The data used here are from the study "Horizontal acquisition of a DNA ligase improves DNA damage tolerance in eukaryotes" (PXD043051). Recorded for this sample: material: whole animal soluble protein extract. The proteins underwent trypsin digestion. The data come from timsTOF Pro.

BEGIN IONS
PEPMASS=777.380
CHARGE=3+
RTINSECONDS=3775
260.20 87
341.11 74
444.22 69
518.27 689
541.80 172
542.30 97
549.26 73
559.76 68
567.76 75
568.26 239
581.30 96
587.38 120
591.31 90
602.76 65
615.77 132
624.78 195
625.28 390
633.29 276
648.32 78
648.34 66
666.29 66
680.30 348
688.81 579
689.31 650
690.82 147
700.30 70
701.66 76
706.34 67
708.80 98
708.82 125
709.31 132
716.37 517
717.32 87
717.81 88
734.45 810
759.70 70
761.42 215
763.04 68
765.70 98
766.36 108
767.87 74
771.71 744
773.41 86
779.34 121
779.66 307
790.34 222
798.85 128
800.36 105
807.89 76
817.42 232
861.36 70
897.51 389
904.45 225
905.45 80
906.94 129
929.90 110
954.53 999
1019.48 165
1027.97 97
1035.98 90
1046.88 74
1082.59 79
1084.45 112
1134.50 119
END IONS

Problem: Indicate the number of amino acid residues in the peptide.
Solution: 20 residues in total.

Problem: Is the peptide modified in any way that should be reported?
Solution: No.

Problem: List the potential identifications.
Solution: RPYTPTTSDDNQGYFDLVIK
Assignment confidence: near certain, 99%

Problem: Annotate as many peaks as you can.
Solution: y2 260.20, b8-NH3(2+) 444.22, b4 518.27, y9(2+) 541.80, b10(2+) 567.76, y5 587.38, b11-H2O(2+) 615.77, b11(2+) 624.78, b12-NH3(2+) 680.30, b12(2+) 688.81, b12(2+)+i 689.31, b13-NH3(2+) 708.80, b13-NH3(2+)+i 709.31, b6 716.37, b13(2+) 717.32, y6 734.45, p-NH3(3+) 771.71, b14-NH3(2+) 790.34, b14(2+) 798.85, y14(2+) 807.89, b7 817.42, y7 897.51, b8 904.45, y16(2+) 906.94, b16(2+) 929.90, y8 954.53, b9 1019.48, b18(2+) 1035.98, y9 1082.59, b10 1134.50